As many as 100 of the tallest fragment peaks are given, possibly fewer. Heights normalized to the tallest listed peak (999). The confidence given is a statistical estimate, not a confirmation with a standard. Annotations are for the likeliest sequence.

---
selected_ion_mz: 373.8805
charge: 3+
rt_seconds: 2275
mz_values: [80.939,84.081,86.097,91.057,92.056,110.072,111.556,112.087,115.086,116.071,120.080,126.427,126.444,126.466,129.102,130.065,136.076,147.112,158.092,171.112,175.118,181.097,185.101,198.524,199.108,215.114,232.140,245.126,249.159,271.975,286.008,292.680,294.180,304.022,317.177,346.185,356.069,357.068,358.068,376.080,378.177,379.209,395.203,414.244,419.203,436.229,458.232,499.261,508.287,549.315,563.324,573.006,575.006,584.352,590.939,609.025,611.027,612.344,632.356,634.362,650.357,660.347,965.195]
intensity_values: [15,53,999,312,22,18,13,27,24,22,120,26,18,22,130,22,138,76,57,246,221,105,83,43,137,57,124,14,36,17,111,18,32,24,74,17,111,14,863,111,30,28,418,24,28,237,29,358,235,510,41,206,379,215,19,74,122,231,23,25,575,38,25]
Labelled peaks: 175.118 is y1; 232.140 is y2; 395.203 is y3; 508.287 is y4; 499.261 is b5; 612.344 is b6; 158.092 is y1-NH3; 215.114 is y2-NH3; 378.177 is y3-NH3; 584.352 is a6; 86.097 is imm L/I; 112.087 is imm R-NH3; 136.076 is imm Y
Peptide: DRGIGILYGR
Certainty: near certain, 99%
Modifications: none
Protein's organism: Sordaria macrospora
Measured neutral mass: 1118.620 Da

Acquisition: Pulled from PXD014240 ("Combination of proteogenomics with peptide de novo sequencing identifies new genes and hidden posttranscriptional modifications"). Sampled organism(s): Sordaria macrospora. Recorded for this sample: strain: R19027 (wild type); genotype: wild type; genome: PRJNA391581; material: mycelium; time: 7 days; medium: BMM liquid medium; method: trypsin digestion, pH 8. Digestion protease: trypsin.